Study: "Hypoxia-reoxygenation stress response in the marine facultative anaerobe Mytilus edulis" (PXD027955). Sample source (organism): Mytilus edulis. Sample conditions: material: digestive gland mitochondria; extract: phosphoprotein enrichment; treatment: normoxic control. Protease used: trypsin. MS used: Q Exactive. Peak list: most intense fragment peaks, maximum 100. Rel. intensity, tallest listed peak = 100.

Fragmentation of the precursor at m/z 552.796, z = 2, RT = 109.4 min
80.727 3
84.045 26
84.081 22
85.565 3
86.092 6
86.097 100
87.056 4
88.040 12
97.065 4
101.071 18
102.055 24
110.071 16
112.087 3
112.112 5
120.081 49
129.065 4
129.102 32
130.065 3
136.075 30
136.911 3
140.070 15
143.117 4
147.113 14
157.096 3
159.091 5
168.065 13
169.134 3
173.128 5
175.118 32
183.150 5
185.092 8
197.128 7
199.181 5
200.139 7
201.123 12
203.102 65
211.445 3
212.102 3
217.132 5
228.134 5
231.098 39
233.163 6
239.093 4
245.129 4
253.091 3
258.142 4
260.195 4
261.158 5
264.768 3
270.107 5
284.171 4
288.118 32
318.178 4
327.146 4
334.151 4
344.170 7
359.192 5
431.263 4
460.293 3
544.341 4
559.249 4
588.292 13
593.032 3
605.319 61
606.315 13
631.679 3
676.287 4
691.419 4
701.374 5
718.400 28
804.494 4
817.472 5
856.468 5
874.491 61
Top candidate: TEGVLPFWR [99%]
Elemental formula: C53H77N13O13 | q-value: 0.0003 | Protein's organism: Mytilus edulis | Residues the ladder does not order: T1-E2, P6-W8
Peaks accounted for: y1 (175.118) | y4 (605.319) | y5 (718.400) | y6 (817.472) | y7 (874.491) | b2 (231.098) | b3 (288.118) | y2-NH3 (344.170) | y4-NH3 (588.292) | y5-NH3 (701.374) | b3-H2O (270.107) | a2 (203.102) | internal GV-CO (129.102) | internal GV (157.096) | internal PF-CO (217.132) | internal PF (245.129) | internal FW (334.151) | imm E-H2O (84.045) | imm L/I (86.097) | imm E (102.055) | imm R-NH3 (112.087) | imm F (120.081) | imm W (159.091)